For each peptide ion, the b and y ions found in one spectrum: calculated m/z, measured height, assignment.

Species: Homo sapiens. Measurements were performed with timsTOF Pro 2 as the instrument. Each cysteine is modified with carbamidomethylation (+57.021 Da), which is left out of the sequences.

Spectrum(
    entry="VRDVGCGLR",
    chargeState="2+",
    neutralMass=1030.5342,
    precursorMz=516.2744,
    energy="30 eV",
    mz=[371.204, 562.277, 661.345, 744.346, 776.372, 857.430],
    intensity=[62, 100, 17, 68, 93, 82],
    ann=["b3", "y5", "y6", "b7", "y7", "b8"]
)

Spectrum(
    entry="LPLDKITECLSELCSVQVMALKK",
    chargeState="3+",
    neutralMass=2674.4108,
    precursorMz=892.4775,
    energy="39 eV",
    mz=[275.208, 324.228, 459.329, 567.350, 582.317, 590.369, 592.323, 638.859, 689.438, 703.381, 746.897, 756.903, 781.482, 803.439, 817.496, 947.975, 1003.597, 1043.532, 1119.089, 1163.628, 1233.144, 1270.671, 1276.712, 1405.754, 1492.786],
    intensity=[38, 100, 52, 84, 75, 75, 67, 59, 41, 36, 38, 77, 41, 72, 71, 100, 44, 44, 39, 16, 74, 33, 74, 66, 16],
    ann=["y2", "b3", "y4", "b5", "y10^2", "y5", "b10^2", "y11^2", "y6", "y12^2", "y13^2", "b13^2", "b7", "y14^2", "y7", "y16^2", "y9", "b18^2", "y19^2", "y10", "y21^2", "b11", "y11", "y12", "y13"]
)

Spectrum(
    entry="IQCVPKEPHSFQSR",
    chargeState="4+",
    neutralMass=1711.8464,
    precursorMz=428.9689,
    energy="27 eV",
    mz=[381.188, 390.210, 429.714, 494.236, 537.278, 558.283, 588.795, 606.810, 624.310, 726.359, 761.369, 858.422, 987.464, 1115.559],
    intensity=[71, 23, 72, 23, 53, 12, 86, 23, 100, 23, 44, 42, 34, 38],
    ann=["y6^2", "y3", "y7^2", "y8^2", "y4", "y9^2", "b10^2", "y10^2", "y5", "b12^2", "y6", "y7", "y8", "y9"]
)

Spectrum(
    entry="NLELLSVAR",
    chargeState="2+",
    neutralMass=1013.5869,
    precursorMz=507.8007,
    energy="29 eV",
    mz=[246.156, 345.224, 357.177, 432.257, 545.341, 658.425, 769.445, 787.467],
    intensity=[25, 26, 32, 14, 50, 44, 20, 100],
    ann=["y2", "y3", "b3", "y4", "y5", "y6", "b7", "y7"]
)

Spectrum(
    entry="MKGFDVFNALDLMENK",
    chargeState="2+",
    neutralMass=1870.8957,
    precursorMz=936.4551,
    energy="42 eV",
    mz=[260.143, 261.156, 390.198, 464.233, 521.239, 579.260, 634.323, 678.328, 749.350, 862.434, 933.471, 1010.476, 1123.560, 1194.582, 1238.587, 1293.651, 1408.678, 1555.746, 1611.755, 1612.768],
    intensity=[100, 90, 11, 51, 45, 54, 59, 11, 26, 91, 34, 24, 30, 12, 34, 13, 29, 11, 24, 33],
    ann=["b2", "y2", "y3", "b4", "y4", "b5", "y5", "b6", "y6", "y7", "y8", "b9", "b10", "y10", "b11", "y11", "y12", "y13", "b14", "y14"]
)

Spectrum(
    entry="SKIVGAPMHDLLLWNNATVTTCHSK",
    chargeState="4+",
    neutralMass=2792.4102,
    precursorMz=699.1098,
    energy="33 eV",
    mz=[371.204, 416.703, 518.766, 556.345, 559.767, 575.308, 616.788, 631.850, 632.282, 688.392, 709.828, 733.330, 781.432, 832.398, 930.993, 933.446, 1004.483, 1118.526, 1119.543, 1232.569, 1418.648, 1561.856],
    intensity=[64, 100, 52, 55, 26, 60, 20, 24, 26, 10, 41, 87, 29, 77, 74, 22, 23, 26, 67, 22, 61, 31],
    ann=["y3", "y7^2", "b10^2", "b6", "y10^2", "b11^2", "y11^2", "b12^2", "y5", "b13^2", "y12^2", "y6", "b14^2", "y7", "b17^2", "y8", "y9", "y10", "y19^2", "y11", "y12", "b14"]
)

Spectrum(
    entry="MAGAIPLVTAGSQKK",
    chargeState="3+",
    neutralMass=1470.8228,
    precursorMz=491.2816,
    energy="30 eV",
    mz=[331.143, 444.228, 490.298, 547.320, 618.357, 719.405, 818.473, 931.557, 1028.610],
    intensity=[100, 69, 66, 17, 34, 69, 18, 17, 62],
    ann=["b4", "b5", "y4", "y5", "y6", "y7", "y8", "y9", "y10"]
)

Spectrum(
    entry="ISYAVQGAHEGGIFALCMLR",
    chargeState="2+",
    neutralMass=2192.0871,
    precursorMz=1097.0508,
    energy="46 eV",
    mz=[419.243, 692.358, 763.395, 1137.591, 1266.633, 1501.743, 1659.809],
    intensity=[54, 44, 27, 100, 67, 23, 77],
    ann=["y3", "y5", "y6", "y10", "y11", "b15", "y15"]
)

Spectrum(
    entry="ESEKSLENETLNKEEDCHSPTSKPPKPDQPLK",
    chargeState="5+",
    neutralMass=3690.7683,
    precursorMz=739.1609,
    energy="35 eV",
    mz=[510.298, 523.735, 617.861, 697.388, 760.428, 825.483, 1018.442, 1019.588, 1147.511, 1335.763],
    intensity=[98, 93, 24, 66, 24, 100, 11, 46, 38, 25],
    ann=["y9^2", "b9^2", "y11^2", "y6", "y14^2", "y7", "b17^2", "y9", "b10", "y12"]
)

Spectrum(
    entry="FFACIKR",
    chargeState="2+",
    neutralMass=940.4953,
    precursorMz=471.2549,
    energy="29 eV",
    mz=[295.144, 303.214, 366.181, 416.298, 576.329, 647.366, 794.434],
    intensity=[41, 38, 21, 23, 43, 100, 14],
    ann=["b2", "y2", "b3", "y3", "y4", "y5", "y6"]
)

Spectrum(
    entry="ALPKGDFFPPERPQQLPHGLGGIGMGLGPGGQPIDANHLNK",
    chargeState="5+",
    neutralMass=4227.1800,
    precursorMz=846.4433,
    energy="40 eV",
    mz=[511.275, 582.325, 680.852, 696.379, 709.363, 1021.543, 1206.623, 1321.189, 1406.242, 1417.718],
    intensity=[79, 46, 100, 33, 26, 27, 12, 14, 25, 17],
    ann=["y9^2", "b6", "y13^2", "y6", "y14^2", "y9", "y11", "b25^2", "b27^2", "y14"]
)

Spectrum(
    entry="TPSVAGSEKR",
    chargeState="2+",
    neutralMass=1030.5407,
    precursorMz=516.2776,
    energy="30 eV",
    mz=[286.140, 303.214, 385.208, 432.257, 456.245, 519.289, 576.310, 600.299, 647.347, 729.341, 746.416, 833.448, 857.436, 930.500],
    intensity=[47, 36, 5, 16, 7, 22, 23, 10, 100, 11, 35, 42, 21, 26],
    ann=["b3", "y2", "b4", "y3", "b5", "y4", "y5", "b7", "y6", "b8", "y7", "y8", "b9", "y9"]
)

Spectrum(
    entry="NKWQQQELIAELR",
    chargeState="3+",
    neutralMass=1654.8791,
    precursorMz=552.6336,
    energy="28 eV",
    mz=[243.145, 279.145, 288.203, 301.187, 407.204, 417.246, 429.224, 471.725, 488.283, 557.283, 601.367, 685.342, 714.451, 843.493, 942.443, 971.552, 1055.527],
    intensity=[32, 5, 35, 41, 32, 35, 40, 18, 100, 11, 71, 22, 15, 24, 5, 50, 5],
    ann=["b2", "b4^2", "y2", "y5^2", "b6^2", "y3", "b3", "b7^2", "y4", "b4", "y5", "b5", "y6", "y7", "b7", "y8", "b8"]
)

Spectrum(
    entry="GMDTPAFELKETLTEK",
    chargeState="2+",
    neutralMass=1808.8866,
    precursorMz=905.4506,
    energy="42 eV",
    mz=[405.144, 720.377, 848.472, 1090.599, 1237.667, 1320.614, 1405.757, 1663.788],
    intensity=[82, 100, 96, 94, 22, 20, 42, 58],
    ann=["b4", "y6", "y7", "y9", "y10", "b12", "y12", "b15"]
)